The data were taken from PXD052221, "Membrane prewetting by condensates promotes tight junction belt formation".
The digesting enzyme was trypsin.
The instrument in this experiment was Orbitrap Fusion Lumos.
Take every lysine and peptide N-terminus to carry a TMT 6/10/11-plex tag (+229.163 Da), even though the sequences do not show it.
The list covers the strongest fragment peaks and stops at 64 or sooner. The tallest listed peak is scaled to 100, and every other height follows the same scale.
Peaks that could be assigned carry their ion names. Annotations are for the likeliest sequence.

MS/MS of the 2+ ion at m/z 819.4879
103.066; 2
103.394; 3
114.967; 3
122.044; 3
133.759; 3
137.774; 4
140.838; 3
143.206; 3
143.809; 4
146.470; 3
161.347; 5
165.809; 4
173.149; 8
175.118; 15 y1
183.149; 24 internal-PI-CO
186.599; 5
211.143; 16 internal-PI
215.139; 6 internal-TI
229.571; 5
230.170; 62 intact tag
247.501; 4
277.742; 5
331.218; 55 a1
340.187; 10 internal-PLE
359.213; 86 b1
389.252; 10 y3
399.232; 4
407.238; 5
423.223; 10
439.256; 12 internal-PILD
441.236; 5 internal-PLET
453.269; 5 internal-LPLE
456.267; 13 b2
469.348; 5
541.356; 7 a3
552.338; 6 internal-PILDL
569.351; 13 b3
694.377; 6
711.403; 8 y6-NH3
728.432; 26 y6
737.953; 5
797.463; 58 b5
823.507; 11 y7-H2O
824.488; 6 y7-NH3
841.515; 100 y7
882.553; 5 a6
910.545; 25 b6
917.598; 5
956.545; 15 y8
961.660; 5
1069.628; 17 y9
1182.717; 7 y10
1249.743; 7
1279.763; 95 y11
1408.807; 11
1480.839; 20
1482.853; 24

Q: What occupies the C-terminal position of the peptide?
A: Arginine, written R.

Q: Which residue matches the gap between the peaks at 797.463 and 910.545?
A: Observed 113.082, residue mass 113.084, matched to leucine or isoleucine (L/I).

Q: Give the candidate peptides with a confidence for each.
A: EPILDLPLETIR
ID confidence: 0.99

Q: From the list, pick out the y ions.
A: y1, y3, y6, y7, y8, y9, y10 and y11.

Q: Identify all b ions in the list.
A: b1, b2, b3, b5 and b6.

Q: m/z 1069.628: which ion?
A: The peak at m/z 1069.628 belongs to y9, i.e. the last 9 residues (LDLPLETIR), charge 1+.